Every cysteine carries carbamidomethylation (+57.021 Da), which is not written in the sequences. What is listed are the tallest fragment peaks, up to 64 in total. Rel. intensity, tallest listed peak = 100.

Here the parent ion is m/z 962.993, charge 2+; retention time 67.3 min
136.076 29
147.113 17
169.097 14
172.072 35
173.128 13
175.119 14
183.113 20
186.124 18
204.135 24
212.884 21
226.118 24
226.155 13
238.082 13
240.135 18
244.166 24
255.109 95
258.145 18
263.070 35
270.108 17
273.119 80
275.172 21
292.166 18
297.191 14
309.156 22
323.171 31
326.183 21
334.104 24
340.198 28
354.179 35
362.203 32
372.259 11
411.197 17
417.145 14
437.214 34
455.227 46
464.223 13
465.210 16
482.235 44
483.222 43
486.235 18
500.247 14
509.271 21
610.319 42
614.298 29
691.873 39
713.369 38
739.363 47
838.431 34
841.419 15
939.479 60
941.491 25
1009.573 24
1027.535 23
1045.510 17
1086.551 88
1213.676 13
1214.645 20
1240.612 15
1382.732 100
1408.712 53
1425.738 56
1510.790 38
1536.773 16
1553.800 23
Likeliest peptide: GNTVGAPAK(+43.01)FTVETFSAGK, 0.85 or anything else, 0.15
PTMs: carbamylation on K9
Elemental formula: C85H133N23O28
Theoretical neutral mass: 1923.9690 Da
Share of listed intensity explained: 56%
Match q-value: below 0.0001
Source protein: Uncharacterized protein (DPMN_118122, A0A9D4JN80)
Location: 68-86
Marked peaks:
147.113  y1
204.135  y2
275.172  y3
362.203  y4
509.271  y5
610.319  y6
739.363  y7
838.431  y8
939.479  y9
1086.551  y10
1425.738  y13
713.369  y13²⁺
1553.800  y15
172.072  b2
273.119  b3
500.247  b6
186.124  y2-H2O
258.145  y3-NH3
1240.612  y11-NH3
1408.712  y13-NH3
1536.773  y15-NH3
255.109  b3-H2O
354.179  b4-H2O
411.197  b5-H2O
482.235  b6-H2O
483.222  b6-NH3
169.097  internal AP
226.118  internal GAP
240.135  internal APA
340.198  internal PAK(+43.01)

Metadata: In terms of species, the sample is from Dreissena polymorpha. Proteolysis: trypsin. Mass spectrometer used: Q Exactive HF.